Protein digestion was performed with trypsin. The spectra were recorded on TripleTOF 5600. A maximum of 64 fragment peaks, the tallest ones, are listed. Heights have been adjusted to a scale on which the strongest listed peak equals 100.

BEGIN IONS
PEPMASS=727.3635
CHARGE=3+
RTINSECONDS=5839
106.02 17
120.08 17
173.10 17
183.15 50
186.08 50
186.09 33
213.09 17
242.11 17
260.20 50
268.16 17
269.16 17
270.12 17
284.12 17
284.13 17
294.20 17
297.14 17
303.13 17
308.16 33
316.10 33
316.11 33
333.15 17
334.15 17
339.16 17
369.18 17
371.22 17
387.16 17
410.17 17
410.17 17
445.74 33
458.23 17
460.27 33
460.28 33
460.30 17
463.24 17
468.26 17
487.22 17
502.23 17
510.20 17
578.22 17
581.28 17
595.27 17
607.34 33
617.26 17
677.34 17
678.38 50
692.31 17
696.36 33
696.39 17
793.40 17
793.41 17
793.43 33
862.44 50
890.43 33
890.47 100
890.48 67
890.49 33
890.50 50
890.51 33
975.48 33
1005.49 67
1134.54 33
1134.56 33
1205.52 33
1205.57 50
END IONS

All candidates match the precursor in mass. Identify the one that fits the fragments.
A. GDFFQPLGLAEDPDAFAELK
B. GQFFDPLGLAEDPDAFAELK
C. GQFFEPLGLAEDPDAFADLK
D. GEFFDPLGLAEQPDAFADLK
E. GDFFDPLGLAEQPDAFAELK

B.

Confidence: confident
Matched peaks: y2 (260.20), y4 (460.28), y5 (607.34), y6 (678.38), y7 (793.41), y8 (890.47), y8²⁺ (445.74), y9 (1005.49), y10 (1134.54), y11 (1205.57), b2 (186.09), b3 (333.15), b6 (692.31), b9 (975.48), y3-H2O (371.22), b5-NH3 (578.22), PLG internal (268.16), PDA internal (284.13), AED internal (316.11), FFD internal (410.17), PDAFA internal (502.23), imm F (120.08)